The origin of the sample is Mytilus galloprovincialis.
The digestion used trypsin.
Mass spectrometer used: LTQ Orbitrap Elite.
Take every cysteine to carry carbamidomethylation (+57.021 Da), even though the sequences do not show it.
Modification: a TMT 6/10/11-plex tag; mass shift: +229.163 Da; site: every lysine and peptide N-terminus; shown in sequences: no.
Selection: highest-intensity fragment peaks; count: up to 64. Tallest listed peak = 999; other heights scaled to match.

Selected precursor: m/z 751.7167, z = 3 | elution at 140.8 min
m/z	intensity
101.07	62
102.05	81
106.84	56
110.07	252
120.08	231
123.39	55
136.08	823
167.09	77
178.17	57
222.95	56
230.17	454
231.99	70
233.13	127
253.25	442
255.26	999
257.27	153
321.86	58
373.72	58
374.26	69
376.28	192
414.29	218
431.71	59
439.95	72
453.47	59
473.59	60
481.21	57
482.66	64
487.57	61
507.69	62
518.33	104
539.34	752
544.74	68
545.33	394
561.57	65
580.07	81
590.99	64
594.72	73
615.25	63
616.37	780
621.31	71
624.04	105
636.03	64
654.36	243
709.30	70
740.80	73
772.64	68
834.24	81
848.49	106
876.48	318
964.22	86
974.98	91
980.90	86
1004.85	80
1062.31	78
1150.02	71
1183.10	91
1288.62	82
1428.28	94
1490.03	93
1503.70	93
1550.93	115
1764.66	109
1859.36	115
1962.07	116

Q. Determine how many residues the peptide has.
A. 15 amino acid residues.

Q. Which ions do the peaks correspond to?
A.
- y1 +K, 376.28
- y2 +Y, 539.34
- y3 +D, 654.36
- b2 +AL, 414.29
- b3 +M, 545.33
- b4 +A, 616.37
- b6 +PY, 876.48
- a6, 848.49
- imm. Q, 101.07
- imm. Y, 136.08
- whole tag, 230.17

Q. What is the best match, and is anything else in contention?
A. ALMAPYYQGYDPDYK (confidence 99%)

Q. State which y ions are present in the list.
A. y1, y2 and y3.

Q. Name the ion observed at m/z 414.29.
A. The m/z 414.29 peak is b2, meaning the first 2 residues (AL), charge 1+.

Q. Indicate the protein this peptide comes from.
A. Peptidase metallopeptidase domain-containing protein (MGAL_10B057726, A0A8B6D8S4), residues 191 to 205; it is shared, with other genes numbering 1.

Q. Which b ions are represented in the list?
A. b2, b3, b4 and b6.